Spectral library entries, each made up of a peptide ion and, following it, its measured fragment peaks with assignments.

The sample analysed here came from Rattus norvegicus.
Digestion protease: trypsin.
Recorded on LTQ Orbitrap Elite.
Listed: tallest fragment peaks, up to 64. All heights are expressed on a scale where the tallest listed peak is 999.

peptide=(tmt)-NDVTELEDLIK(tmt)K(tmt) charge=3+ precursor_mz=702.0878
102.134		81
111.916		74
120.081		188
136.075		168
170.081		84
175.119		131
198.076		369
213.086		86
229.166		86
230.170		999 = tag ion
248.333		110
258.156		84
308.416		88
330.790		170
343.254		118
344.213		167 = b1
345.111		361
350.527		89
376.276		576 = y1
423.814		242 = y3^2
429.090		225
459.240		575 = b2
480.354		539 = y4^2
489.362		195
490.324		205
492.182		138
558.312		226 = b3
626.430		118
646.419		210
700.382		117
716.927		138
733.541		268 = y2
760.457		462
773.982		127 = y9^2
788.404		214 = b5
799.451		154
824.021		167
865.009		129 = b11^2
873.543		104
901.494		129 = b6
912.539		167
938.061		177
966.068		270
973.568		387
974.067		671
1059.604		123
1071.511		267
1145.557		354 = b8
1304.989		107
1792.585		115
1824.309		143
Estimated confidence: high, 99%

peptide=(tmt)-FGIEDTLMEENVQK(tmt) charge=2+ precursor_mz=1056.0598
102.123		22
173.150		57
175.119		42
175.156		27
176.160		57
186.153		38
188.160		37
230.170		999 = tag ion
261.090		26 = internal-ME
315.258		21
330.271		31
343.254		25
349.244		103 = a1
376.276		351 = y1
377.239		130 = b1
406.266		28 = a2
429.087		33
430.286		20
434.260		230 = b2
486.323		38 = y2-H2O
494.271		23
503.277		26
504.335		278 = y2
519.350		130 = a3
547.344		166 = b3
603.403		116 = y3
648.394		36 = a4
676.387		122 = b4
700.422		22 = y4-NH3
717.445		160 = y4
791.413		399 = b5
846.488		94 = y5
864.473		25
874.456		24 = b6-H2O
892.462		140 = b6
975.533		107 = y6
1005.546		157 = b7
1033.546		20
1047.059		44 = parent-H2O^2
1105.579		28
1106.571		107 = y7
1136.586		141 = b8
1219.664		47 = y8
1236.653		21
1265.625		95 = b9
1266.647		39
1320.704		131 = y9
1378.689		34
1379.674		21
1394.671		75 = b10
1435.740		38 = y10
1480.735		41
1491.722		27
1508.713		101 = b11
1564.786		45 = y11
1565.780		69 = y11+i
1607.809		45
1734.877		52 = y13
1768.840		26
1881.967		26
1900.980		20
1936.962		51
1952.999		70
1953.992		128
Estimated confidence: high, 99%

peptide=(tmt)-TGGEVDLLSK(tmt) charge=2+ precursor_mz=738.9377
110.071		91
120.080		51
136.075		53
158.135		38
173.150		53
175.119		119
176.160		94
226.118		38
230.170		999 = tag ion
273.212		40
287.191		37
301.243		123
303.223		46 = a1
304.162		101
317.203		46
329.239		229
331.217		123 = b1
343.255		60
359.215		53
376.276		358 = y1
377.239		60
388.239		50 = b2
400.275		93
428.306		102
429.090		50
433.297		62
444.468		50
456.339		43
463.308		143 = y2
475.345		40
489.363		60
501.327		59
502.294		39
529.317		158
574.303		85 = b4
576.393		68 = y3
596.437		39
624.430		59
645.382		39 = a5
659.401		40
673.380		52 = b5
689.476		146 = y4
691.337		42
706.954		69
707.903		109
777.439		38
788.397		229 = b6
804.512		49 = y5
826.464		46
901.479		86 = b7
949.561		145
1003.584		43
1014.590		38
1015.585		38 = y7-NH3
1078.617		37
1101.634		45
1146.680		51
1149.663		37
1248.731		39
1303.742		46
1318.765		68
1319.739		150
1321.756		183
1323.785		75
Estimated confidence: high, 99%